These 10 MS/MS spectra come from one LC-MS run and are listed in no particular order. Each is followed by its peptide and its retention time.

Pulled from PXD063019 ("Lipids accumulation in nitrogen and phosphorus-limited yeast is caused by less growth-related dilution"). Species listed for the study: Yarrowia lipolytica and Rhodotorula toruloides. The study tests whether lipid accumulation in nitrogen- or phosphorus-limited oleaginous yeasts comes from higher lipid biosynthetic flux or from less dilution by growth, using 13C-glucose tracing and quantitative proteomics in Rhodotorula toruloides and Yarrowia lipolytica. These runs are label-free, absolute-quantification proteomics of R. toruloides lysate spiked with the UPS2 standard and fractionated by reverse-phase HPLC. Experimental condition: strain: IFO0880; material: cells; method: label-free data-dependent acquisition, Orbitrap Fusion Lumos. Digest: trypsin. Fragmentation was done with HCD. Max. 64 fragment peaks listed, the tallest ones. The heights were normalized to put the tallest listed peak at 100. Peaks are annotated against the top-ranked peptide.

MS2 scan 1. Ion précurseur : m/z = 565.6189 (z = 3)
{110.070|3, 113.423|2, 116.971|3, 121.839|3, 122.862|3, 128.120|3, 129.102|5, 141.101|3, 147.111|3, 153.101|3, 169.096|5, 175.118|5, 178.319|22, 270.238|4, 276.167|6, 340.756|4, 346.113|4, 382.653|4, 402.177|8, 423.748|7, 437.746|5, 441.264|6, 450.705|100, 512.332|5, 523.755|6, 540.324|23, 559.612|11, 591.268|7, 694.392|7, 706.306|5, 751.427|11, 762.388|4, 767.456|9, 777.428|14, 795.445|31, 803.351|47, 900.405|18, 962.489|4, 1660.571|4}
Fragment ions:
175.118 y1
276.167 y2
591.268 y5
706.306 y6
803.351 y7
402.177 y7++
900.405 y8
450.705 y8++
441.264 b4
540.324 b5
694.392 b7
795.445 b8
777.428 b8-H2O
437.746 b9-H2O++
512.332 a5
767.456 a8
559.612 precursor-H2O+++
Best match: QRGVVPGTPPDGEETR [0.99]
Eluted at 28.9 min

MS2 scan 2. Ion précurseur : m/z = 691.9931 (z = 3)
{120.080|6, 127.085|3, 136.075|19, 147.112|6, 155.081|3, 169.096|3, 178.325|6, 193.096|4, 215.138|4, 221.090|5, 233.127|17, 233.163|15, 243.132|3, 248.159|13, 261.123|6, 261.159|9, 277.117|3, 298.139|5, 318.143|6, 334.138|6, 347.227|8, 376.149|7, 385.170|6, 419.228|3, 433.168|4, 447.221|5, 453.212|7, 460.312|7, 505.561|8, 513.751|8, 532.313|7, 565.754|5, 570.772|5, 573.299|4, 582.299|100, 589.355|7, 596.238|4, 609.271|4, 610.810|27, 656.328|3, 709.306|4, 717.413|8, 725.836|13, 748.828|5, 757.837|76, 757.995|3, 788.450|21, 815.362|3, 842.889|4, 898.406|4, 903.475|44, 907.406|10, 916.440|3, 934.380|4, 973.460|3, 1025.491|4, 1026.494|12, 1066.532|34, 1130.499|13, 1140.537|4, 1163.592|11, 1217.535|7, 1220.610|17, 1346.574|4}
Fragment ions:
934.380 y7
1130.499 y9
565.754 y9++
1217.535 y10
609.271 y10++
1346.574 y11
709.306 y12++
757.837 y13++
842.889 y15++
907.406 y16++
261.159 b2
447.221 b4
725.836 y13-CH4SO++
748.828 y13-H2O++
898.406 y16-H2O++
233.163 a2
419.228 a4
298.139 internal-PAE
334.138 internal-FEG
385.170 internal-PAES
120.080 imm. F
Best match: LFEGLPAESPVWM[Oxidation]SHSDR [0.99]
Eluted at 66.5 min

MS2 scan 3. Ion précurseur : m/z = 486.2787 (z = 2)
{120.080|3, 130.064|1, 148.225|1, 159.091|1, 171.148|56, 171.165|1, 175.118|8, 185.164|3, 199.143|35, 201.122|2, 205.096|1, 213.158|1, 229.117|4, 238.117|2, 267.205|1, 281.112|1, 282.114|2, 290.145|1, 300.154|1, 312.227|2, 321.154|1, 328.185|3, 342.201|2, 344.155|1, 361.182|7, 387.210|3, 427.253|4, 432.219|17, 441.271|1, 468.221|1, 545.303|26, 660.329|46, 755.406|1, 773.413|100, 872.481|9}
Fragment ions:
175.118 y1
290.145 y2
361.182 y3
432.219 y4
545.303 y5
660.329 y6
773.413 y7
387.210 y7++
872.481 y8
199.143 b2
312.227 b3
427.253 b4
344.155 y3-NH3
755.406 y7-H2O
171.148 a2
185.164 internal-VI-CO
201.122 internal-ID-CO
213.158 internal-VI
229.117 internal-ID
300.154 internal-DLA
328.185 internal-VID
342.201 internal-IDL
441.271 internal-VIDL
Best match: VVIDLAADR [0.99]
Eluted at 49.5 min

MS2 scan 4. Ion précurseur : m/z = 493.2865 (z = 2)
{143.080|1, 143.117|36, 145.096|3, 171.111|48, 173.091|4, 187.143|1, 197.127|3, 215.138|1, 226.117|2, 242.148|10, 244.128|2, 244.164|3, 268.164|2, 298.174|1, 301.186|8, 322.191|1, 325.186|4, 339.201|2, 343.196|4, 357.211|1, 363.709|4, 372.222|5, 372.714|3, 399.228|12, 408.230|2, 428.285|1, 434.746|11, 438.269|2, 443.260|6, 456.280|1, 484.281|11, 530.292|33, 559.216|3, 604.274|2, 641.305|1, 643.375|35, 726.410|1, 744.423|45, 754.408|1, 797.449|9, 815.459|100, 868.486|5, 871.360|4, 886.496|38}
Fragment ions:
244.164 y2
301.186 y3
372.222 y4
443.260 y5
530.292 y6
643.375 y7
322.191 y7++
744.423 y8
372.714 y8++
815.459 y9
408.230 y9++
886.496 y10
171.111 b2
242.148 b3
343.196 b4
456.280 b5
726.410 y8-H2O
363.709 y8-H2O++
797.449 y9-H2O
399.228 y9-H2O++
868.486 y10-H2O
434.746 y10-H2O++
325.186 b4-H2O
438.269 b5-H2O
143.117 a2
428.285 a5
484.281 precursor-H2O++
143.080 internal-AA
145.096 internal-AT-CO
173.091 internal-AT
187.143 internal-TL-CO
197.127 internal-TL-H2O
215.138 internal-TL
226.117 internal-AGP
244.128 internal-AAT
357.211 internal-AATL
Best match: VAATLSAAGPK [0.99]
Eluted at 30.3 min

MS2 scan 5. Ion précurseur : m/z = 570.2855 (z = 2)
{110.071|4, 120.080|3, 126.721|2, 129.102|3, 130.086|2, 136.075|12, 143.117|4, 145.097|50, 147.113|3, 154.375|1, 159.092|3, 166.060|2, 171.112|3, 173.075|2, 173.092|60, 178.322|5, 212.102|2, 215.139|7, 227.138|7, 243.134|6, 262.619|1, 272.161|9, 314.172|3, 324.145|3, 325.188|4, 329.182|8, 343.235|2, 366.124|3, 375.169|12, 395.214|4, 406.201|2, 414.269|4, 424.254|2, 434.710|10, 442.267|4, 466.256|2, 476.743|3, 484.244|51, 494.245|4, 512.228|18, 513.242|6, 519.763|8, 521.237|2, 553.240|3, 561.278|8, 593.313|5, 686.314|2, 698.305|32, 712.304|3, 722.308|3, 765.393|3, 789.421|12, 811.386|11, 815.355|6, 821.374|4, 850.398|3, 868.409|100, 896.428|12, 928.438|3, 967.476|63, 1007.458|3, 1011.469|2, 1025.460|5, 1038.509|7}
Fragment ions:
147.113 y1
375.169 y2
512.228 y3
698.305 y4
811.386 y5
406.201 y5++
868.409 y6
434.710 y6++
967.476 y7
484.244 y7++
1038.509 y8
519.763 y8++
173.092 b2
272.161 b3
329.182 b4
442.267 b5
765.393 b7
129.102 y1-H2O
130.086 y1-NH3
424.254 b5-H2O
145.097 a2
414.269 a5
561.278 precursor-H2O++
143.117 internal-AV-CO
171.112 internal-AV
324.145 internal-WH
366.124 internal-HC[Nethylmaleimide]
110.071 imm. H
159.092 imm. W
Best match: TAVGIWHC[Nethylmaleimide]K [0.99]
Eluted at 49.5 min

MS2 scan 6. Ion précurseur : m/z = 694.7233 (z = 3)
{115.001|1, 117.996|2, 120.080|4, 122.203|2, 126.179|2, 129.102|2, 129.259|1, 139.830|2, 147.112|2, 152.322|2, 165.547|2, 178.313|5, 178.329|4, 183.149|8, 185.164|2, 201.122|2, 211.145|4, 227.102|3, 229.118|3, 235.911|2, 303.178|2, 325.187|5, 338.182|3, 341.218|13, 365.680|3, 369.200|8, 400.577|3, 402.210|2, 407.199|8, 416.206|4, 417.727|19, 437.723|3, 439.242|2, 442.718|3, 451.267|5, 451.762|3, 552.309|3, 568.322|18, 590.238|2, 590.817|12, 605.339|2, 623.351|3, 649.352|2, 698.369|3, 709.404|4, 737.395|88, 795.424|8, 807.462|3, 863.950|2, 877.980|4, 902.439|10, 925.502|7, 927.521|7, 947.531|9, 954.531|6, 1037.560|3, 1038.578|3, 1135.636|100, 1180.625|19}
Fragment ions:
147.112 y1
341.218 y3
698.369 y6
925.502 y8
1038.578 y9
1135.636 y10
568.322 y10++
338.182 b3
451.267 b4
552.309 b5
623.351 b6
737.395 b7
369.200 b7++
417.727 b8++
947.531 b9
129.102 y1-H2O
605.339 b6-H2O
303.178 b6-H2O++
709.404 a7
183.149 internal-PL-CO
201.122 internal-LD-CO
211.145 internal-PL
229.118 internal-LD
325.187 internal-NPL
Best match: SHLLTANPLPLNLDELPPK [0.99]
Eluted at 80.3 min

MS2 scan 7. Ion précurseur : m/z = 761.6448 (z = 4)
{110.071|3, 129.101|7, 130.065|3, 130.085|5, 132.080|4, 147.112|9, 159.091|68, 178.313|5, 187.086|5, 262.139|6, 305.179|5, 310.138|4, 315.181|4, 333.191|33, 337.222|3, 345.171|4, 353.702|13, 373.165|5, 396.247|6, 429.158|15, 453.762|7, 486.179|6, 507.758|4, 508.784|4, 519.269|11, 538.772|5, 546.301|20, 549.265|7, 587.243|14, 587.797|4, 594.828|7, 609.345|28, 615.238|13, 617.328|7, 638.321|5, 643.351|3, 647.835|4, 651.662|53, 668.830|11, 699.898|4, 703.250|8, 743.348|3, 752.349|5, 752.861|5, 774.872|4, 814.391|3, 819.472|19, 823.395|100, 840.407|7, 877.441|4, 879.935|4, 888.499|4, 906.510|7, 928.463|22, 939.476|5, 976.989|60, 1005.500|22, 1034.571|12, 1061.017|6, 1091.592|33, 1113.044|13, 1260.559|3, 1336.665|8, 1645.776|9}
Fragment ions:
147.112 y1
305.179 y3
840.407 y8
939.476 y9
538.772 y10++
1336.665 y12
668.830 y12++
774.872 y14++
1645.776 y15
823.395 y15++
549.265 y15+++
879.935 y16++
928.463 y17++
976.989 y18++
651.662 y18+++
1005.500 y19++
1113.044 y21++
609.345 b6
353.702 b7++
819.472 b8
906.510 b9
453.762 b9++
1034.571 b10
1091.592 b11
546.301 b11++
594.828 b12++
643.351 b13++
699.898 b14++
129.101 y1-H2O
130.085 y1-NH3
752.349 y7-NH3
814.391 y15-H2O++
1061.017 y20-NH3++
888.499 b9-H2O
508.784 b10-H2O++
310.138 internal-PPD
617.328 internal-PPLPPD
110.071 imm. H
Best match: ARPLGNPLSQGPPLPPDPYHVATFSETGK [0.99]
Eluted at 70.1 min

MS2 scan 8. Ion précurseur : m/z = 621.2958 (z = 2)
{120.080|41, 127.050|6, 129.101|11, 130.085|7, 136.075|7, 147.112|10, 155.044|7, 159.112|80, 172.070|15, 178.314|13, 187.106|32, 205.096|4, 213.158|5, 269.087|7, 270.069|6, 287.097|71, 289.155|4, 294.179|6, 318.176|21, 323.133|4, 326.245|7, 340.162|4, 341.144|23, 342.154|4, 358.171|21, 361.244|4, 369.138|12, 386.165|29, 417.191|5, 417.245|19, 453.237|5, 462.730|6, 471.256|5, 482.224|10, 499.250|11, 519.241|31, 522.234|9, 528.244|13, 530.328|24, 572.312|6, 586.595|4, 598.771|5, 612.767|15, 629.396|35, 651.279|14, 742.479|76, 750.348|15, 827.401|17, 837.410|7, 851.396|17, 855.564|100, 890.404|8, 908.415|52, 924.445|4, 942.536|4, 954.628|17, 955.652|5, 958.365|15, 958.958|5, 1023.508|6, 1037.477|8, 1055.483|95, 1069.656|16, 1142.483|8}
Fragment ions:
147.112 y1
294.179 y2
522.234 y3
651.279 y4
750.348 y5
851.396 y6
908.415 y7
1055.483 y8
528.244 y8++
187.106 b2
129.101 y1-H2O
130.085 y1-NH3
417.191 y6-H2O++
890.404 y7-H2O
1037.477 y8-H2O
519.241 y8-H2O++
159.112 a2
120.080 imm. F
Best match: SVFGTVEC[Nethylmaleimide]FK [0.99]
Another precursor seems to contribute: GNDVIIVLVGNK (2+, m/z 620.87): b2 172.070, b3 287.097, y3 318.176, b4 386.165, y4 417.245, b5 499.250, y5 530.328, y6 629.396, y7 742.479, y8 855.564, y9 954.628, y10 1069.656
Eluted at 69.9 min

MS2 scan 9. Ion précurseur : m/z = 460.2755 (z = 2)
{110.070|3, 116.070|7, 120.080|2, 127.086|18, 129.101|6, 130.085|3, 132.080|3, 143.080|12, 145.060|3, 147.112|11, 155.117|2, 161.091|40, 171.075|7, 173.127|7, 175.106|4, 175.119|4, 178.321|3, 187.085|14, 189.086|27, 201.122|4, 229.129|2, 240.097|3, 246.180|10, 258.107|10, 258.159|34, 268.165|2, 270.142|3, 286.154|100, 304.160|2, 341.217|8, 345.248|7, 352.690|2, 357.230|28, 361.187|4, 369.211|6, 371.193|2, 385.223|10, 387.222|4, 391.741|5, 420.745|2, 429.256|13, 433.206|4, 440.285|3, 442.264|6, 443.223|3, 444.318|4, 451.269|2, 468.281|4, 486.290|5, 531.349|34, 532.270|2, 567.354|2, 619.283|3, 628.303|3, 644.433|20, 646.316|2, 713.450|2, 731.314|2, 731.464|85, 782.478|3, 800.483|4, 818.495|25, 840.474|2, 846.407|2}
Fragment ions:
147.112 y1
246.180 y2
345.248 y3
444.318 y4
531.349 y5
644.433 y6
731.464 y7
818.495 y8
189.086 b2
129.101 y1-H2O
130.085 y1-NH3
713.450 y7-H2O
357.230 y7-H2O++
800.483 y8-H2O
171.075 b2-H2O
258.107 b3-H2O
371.193 b4-H2O
161.091 a2
451.269 precursor-H2O++
173.127 internal-SI-CO
201.122 internal-SI
387.222 internal-SISV
Best match: TSSISVVVK [0.99]
Eluted at 38.9 min

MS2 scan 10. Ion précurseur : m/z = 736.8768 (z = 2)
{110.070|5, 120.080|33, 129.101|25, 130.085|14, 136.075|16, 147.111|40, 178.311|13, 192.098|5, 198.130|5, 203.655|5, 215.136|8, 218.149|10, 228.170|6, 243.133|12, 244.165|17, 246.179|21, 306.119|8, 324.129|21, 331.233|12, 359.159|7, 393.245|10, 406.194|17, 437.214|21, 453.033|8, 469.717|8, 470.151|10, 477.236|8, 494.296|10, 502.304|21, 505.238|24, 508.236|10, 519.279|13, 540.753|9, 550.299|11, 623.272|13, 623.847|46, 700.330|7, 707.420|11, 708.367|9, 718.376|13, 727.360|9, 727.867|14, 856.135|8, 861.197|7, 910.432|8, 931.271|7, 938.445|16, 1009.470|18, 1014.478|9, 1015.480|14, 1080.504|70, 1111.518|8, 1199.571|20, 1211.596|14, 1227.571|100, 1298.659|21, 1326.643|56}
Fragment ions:
147.111 y1
246.179 y2
393.245 y3
502.304 y9++
623.847 y11++
470.151 b4
938.445 b8
469.717 b8++
1009.470 b9
505.238 b9++
1080.504 b10
540.753 b10++
1227.571 b11
1326.643 b12
129.101 y1-H2O
130.085 y1-NH3
228.170 y2-H2O
910.432 a8
1199.571 a11
727.867 precursor-H2O++
120.080 imm. F
Best match: [Gln->pyro-Glu]-QDQDVNRVAAFVK [0.99]
Eluted at 57.0 min